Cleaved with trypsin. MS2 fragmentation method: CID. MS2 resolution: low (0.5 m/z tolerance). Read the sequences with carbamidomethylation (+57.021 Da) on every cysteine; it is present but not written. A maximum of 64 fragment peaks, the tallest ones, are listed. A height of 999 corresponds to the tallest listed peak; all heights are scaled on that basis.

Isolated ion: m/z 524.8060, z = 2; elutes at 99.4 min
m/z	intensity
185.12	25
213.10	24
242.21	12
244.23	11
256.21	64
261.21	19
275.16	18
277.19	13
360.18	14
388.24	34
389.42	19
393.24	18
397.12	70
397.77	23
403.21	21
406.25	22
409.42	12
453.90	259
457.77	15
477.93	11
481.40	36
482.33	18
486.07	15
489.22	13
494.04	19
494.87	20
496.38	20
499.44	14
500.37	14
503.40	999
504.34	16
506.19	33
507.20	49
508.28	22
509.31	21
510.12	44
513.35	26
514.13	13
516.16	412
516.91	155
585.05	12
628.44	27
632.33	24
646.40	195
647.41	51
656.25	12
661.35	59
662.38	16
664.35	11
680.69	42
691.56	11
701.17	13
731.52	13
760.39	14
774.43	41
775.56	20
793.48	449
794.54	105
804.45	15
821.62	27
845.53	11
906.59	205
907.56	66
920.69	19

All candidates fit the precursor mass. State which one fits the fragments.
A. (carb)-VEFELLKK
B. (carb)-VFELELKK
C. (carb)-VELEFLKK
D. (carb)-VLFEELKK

D, namely (carb)-VLFEELKK. b and y ions matched: 7 for A, 7 for B, 9 for C and 12 for D.

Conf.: high, 85%
What each peak is:
256.21,b2
403.21,b3
453.90,y7++
516.16,p-H2O++
628.44,y5-H2O
646.40,y5
647.41,y5 M+1
661.35,b5
662.38,b5 M+1
774.43,b6
793.48,y6
794.54,y6 M+1
906.59,y7
907.56,y7 M+1